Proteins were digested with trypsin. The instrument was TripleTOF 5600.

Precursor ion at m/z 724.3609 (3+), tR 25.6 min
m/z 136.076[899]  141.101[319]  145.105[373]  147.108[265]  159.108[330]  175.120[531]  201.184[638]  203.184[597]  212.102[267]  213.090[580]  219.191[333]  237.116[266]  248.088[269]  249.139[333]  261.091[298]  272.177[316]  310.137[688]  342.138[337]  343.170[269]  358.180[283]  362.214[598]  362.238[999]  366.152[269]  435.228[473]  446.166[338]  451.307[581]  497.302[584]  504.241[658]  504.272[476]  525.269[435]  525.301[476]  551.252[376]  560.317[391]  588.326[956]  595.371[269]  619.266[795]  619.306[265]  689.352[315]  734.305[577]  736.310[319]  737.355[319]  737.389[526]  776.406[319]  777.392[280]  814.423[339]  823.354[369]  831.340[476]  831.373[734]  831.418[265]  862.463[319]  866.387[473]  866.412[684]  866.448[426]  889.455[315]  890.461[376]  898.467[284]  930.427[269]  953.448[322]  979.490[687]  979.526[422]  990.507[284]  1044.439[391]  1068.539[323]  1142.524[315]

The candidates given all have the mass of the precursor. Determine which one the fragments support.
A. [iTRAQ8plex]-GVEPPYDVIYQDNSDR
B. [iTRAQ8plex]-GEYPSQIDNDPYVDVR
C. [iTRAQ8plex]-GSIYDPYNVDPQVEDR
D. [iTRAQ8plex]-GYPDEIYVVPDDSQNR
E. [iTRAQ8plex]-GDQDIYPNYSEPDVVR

Option D: [iTRAQ8plex]-GYPDEIYVVPDDSQNR.

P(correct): 0.99
Peaks accounted for: 175.120 y1; 734.305 y6; 831.373 y7; 930.427 y8; 362.238 b1; 525.301 b2; 737.389 b4; 866.412 b5; 979.490 b6; 497.302 a2; 136.076 imm Y